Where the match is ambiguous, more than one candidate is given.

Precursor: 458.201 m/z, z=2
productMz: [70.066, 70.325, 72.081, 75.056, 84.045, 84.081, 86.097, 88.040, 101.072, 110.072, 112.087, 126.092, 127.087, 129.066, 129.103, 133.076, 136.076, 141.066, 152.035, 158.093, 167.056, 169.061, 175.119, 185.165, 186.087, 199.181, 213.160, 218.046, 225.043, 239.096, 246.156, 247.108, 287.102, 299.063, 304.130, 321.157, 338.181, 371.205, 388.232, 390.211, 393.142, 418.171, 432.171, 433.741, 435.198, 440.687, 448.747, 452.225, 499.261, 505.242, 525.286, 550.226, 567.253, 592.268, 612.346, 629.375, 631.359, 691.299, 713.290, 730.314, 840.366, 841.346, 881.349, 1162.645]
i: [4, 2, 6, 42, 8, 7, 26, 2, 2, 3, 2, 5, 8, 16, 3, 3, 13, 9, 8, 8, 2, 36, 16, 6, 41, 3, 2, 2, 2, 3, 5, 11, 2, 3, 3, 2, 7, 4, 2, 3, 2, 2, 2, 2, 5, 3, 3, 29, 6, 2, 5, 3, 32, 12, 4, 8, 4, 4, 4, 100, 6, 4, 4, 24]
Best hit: GQYDNYR 0.99
Elemental formula: C39H54N12O14
Theoretical neutral mass: 914.3882 Da
Cleavages seen: 5 of 6
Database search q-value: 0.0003
Protein: Elongation factor G 1 (fusA, Q9HWD2)
Residues: 77-83
Organism: Pseudomonas aeruginosa
Measured neutral mass: 914.387 Da
Order taken from the database: G1-Q2
Peak assignments: [(730.31, "y5"), (186.09, "b2"), (169.06, "b2-NH3"), (567.25, "y4"), (452.23, "y3"), (175.12, "y1"), (136.08, "imm. Y"), (84.05, "imm. Q-NH3"), (158.09, "a2"), (338.18, "y2"), (840.37, "y6-H2O"), (435.20, "y3-NH3"), (841.35, "y6-NH3"), (713.29, "y5-NH3"), (550.23, "y4-NH3"), (393.14, "YDN internal"), (321.16, "a3"), (101.07, "imm. Q"), (112.09, "imm. R-NH3"), (88.04, "imm. D")]

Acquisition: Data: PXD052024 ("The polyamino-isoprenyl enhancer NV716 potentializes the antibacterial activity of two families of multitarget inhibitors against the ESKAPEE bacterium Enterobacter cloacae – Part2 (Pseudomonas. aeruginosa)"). Material from Pseudomonas aeruginosa BWHPSA046 was analysed. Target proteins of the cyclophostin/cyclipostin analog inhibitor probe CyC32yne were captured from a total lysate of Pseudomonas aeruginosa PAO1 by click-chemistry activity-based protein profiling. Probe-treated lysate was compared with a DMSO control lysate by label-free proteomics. Sample conditions: strain: PAO1; material: total cell lysate; extract: streptavidin enrichment of desthiobiotin-clicked proteins. The proteins underwent trypsin digestion. Measured on Q Exactive Plus. Multiply charged fragments may be listed at their singly charged m/z, since the data were charge-deconvoluted.